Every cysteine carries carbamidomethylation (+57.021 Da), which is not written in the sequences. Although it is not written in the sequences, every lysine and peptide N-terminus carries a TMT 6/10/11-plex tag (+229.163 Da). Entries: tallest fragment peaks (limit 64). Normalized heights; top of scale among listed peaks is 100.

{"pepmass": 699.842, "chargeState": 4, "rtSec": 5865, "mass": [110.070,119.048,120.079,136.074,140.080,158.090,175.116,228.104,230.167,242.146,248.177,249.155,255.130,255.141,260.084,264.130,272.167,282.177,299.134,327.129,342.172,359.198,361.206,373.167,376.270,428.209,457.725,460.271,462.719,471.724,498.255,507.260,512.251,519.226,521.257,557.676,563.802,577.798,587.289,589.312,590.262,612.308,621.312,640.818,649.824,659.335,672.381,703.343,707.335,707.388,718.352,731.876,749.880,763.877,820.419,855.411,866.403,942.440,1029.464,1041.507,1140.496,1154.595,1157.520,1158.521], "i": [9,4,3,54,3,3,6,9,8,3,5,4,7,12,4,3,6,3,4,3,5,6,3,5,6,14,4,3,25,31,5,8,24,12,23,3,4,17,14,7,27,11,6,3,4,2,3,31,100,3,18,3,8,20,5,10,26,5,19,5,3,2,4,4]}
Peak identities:
m/z 110.070: imm(H)
m/z 136.074: imm(Y)
m/z 158.090: y1-NH3
m/z 175.116: y1
m/z 230.167: tag ion
m/z 242.146: internal LQ
m/z 255.141: y2-NH3
m/z 260.084: internal SGD
m/z 272.167: y2
m/z 299.134: internal YY-CO
m/z 327.129: internal YY
m/z 342.172: y3-NH3
m/z 359.198: y3
m/z 361.206: b1
m/z 373.167: internal LSGD
m/z 428.209: b5 2+
m/z 460.271: b2
m/z 462.719: b6-H2O 2+
m/z 471.724: b6 2+
m/z 512.251: b7-H2O 2+
m/z 519.226: y4
m/z 521.257: b7 2+
m/z 577.798: b8 2+
m/z 589.312: b3
m/z 590.262: y5
m/z 612.308: b9-H2O 2+
m/z 621.312: b9 2+
m/z 640.818: b10-H2O 2+
m/z 649.824: b10 2+
m/z 703.343: y6
m/z 707.335: b11 2+
m/z 718.352: b4
m/z 763.877: b12 2+
m/z 820.419: b13 2+
m/z 855.411: b5
m/z 866.403: y7
m/z 942.440: b6
m/z 1029.464: y8
m/z 1041.507: b7
m/z 1140.496: y9-NH3
m/z 1154.595: b8
m/z 1157.520: y9
m/z 1158.521: y9 13C
Sequence: MVEEHSVLSGDILQYYLACSPR - 99%
Modifications: only the fixed ones | Molecular formula: C120[13C]4H195N30[15N]O38S2 | Bonds covered: 21 of 21 | Protein's organism: Mus musculus | Stretches of unproven order: none

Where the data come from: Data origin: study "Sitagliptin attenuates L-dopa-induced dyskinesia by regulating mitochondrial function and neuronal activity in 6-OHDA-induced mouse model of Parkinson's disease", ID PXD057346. Taxon: Mus musculus. The sample: run type: fraction series; material: striatum; mixed conditions: vehicle + L-dopa and sitagliptin + L-dopa; fraction: fraction 07. Digestion enzyme: trypsin. Spectra were acquired by HCD fragmentation; the instrument was Orbitrap Exploris 240.